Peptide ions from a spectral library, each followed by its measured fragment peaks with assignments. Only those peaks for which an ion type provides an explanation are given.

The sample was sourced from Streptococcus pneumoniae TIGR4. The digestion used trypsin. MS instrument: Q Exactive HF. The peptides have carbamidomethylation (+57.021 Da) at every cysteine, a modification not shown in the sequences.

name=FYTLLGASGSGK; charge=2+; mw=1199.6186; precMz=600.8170
# M/Z,Intensity (%),Annotation
84.081,39,imm K-17
86.097,100,imm L/I
120.081,70,imm F
129.102,67,y1-18
130.086,18,y1-17
136.076,67,imm Y
147.112,41,y1
204.133,10,y2
283.142,56,a2
311.138,19,b2
348.184,13,y4
394.179,17,b3-18
435.214,21,y5
563.278,51,y7
676.350,31,y8
789.439,17,y9
890.474,14,y10
//
P(correct): 0.99

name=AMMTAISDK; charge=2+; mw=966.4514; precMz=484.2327
# M/Z,Intensity (%),Annotation
84.081,43,imm K-17
86.097,100,imm L/I
104.053,46,imm M
129.102,67,y1-18
147.113,34,y1
203.085,53,b2
349.175,68,y3
634.342,38,y6
765.379,36,y7
//
P(correct): 0.99

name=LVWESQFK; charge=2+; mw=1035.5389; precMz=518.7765
# M/Z,Intensity (%),Annotation
72.082,40,imm V
84.081,16,imm K-17
86.097,86,imm L/I
120.081,23,imm F
129.102,19,y1-18
130.084,13,y1-17
147.113,18,y1
159.091,52,imm W
185.164,100,a2
213.158,17,b2
216.096,19,internal SQ
294.180,14,y2
316.133,18,internal WE
422.240,14,y3
509.273,28,y4
638.320,17,y5
824.402,23,y6
//
P(correct): 0.99